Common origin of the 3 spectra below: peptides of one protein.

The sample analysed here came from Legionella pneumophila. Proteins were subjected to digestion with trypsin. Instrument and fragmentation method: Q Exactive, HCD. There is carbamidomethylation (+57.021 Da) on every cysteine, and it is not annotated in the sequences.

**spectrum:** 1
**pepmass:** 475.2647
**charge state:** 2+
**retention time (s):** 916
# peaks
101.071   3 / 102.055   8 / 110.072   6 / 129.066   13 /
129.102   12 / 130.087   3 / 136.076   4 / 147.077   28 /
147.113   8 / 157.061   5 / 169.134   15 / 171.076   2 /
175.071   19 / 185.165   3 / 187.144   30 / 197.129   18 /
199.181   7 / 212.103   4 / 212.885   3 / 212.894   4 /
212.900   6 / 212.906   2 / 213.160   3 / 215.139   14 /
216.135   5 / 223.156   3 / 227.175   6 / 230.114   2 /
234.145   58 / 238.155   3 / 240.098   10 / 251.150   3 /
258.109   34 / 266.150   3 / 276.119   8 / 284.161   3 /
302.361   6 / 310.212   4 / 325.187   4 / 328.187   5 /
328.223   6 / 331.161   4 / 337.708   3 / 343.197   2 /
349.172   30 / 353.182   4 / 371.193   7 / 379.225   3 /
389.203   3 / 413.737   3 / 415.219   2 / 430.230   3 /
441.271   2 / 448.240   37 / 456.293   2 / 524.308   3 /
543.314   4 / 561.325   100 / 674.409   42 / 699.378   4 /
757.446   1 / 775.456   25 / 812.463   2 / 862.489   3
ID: SSTIIVDSK [firm]
What each peak is: y1-18 = 129.102, y1-17 = 130.087, a2 = 147.077, y1 = 147.113, b2-18 = 157.061, b2 = 175.071, internal-IV-28 = 185.165, internal-TI-28 = 187.144, internal-TI-18 = 197.129, internal-II-28 = 199.181, internal-IV = 213.160, internal-TI = 215.139, y2-18 = 216.135, internal-II = 227.175, y2 = 234.145, b3-18 = 258.109, b3 = 276.119, internal-TII-18 = 310.212, internal-IVD = 328.187, internal-TII = 328.223, y3-18 = 331.161, y6(2+) = 337.708, y3 = 349.172, b4-18 = 371.193, y7-18(2+) = 379.225, b4 = 389.203, internal-IVDS = 415.219, y4-18 = 430.230, internal-IIVD = 441.271, y4 = 448.240, y5-18 = 543.314, y5 = 561.325, y6 = 674.409, y7-18 = 757.446, y7 = 775.456, y8 = 862.489

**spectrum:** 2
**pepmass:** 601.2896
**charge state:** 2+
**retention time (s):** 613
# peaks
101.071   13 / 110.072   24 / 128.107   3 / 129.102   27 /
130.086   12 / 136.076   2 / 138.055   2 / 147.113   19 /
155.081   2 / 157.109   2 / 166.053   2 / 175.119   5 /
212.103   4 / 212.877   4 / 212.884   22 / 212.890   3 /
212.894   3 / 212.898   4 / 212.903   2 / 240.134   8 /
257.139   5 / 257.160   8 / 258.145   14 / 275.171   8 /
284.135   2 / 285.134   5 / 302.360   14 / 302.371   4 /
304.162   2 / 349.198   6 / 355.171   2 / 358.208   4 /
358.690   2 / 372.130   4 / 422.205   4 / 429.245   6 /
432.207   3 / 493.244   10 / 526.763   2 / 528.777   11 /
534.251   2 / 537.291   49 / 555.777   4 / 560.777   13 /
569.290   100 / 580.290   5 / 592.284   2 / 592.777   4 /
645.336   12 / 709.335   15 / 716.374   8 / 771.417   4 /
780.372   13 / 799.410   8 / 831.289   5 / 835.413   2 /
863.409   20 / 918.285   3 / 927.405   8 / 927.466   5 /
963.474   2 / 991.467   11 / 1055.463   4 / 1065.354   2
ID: RM(ox)YLEAM(ox)QK [firm]
What each peak is: imm Q = 101.071, y1-18 = 129.102, y1-17 = 130.086, imm Y = 136.076, y1 = 147.113, y2-18 = 257.160, y2-17 = 258.145, y2 = 275.171, b5(2+) = 355.171, y3-64 = 358.208, y3 = 422.205, y4-64 = 429.245, y4 = 493.244, prec-64(2+) = 569.290, b4 = 580.290, prec-18(2+) = 592.284, prec-17(2+) = 592.777, b5-64 = 645.336, b5 = 709.335, b6-64 = 716.374, b6 = 780.372, b7-64 = 863.409, b7 = 927.405, b8-64 = 991.467, b8 = 1055.463

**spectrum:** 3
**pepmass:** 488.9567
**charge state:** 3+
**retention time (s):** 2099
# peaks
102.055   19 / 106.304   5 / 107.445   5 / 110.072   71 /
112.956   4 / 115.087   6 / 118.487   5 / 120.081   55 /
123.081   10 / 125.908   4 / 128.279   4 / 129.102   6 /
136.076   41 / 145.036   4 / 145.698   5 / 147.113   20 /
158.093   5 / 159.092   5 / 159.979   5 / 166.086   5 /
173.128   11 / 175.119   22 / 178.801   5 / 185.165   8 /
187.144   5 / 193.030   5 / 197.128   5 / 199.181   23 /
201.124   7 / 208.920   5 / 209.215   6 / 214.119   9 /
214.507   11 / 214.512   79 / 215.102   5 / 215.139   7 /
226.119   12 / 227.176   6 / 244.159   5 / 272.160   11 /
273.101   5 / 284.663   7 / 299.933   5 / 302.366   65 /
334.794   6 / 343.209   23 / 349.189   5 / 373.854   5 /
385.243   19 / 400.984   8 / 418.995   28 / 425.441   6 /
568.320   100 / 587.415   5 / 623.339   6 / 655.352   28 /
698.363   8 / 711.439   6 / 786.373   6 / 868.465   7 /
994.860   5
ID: TGILIVNVSPQPAR [firm]
What each peak is: y1-17 = 158.093, y1 = 175.119, b3 = 272.160, y5(2+) = 284.663, y3 = 343.209, b4 = 385.243, y5 = 568.320, y6 = 655.352, b7 = 711.439, y8 = 868.465

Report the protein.
Protein HflK (hflK, A0A378K252).

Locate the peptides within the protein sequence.
TGILIVNVSPQPAR (206-219), RMYLEAMQK (302-310), SSTIIVDSK (315-323).

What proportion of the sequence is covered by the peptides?
32 of the 380 residues, or 8%.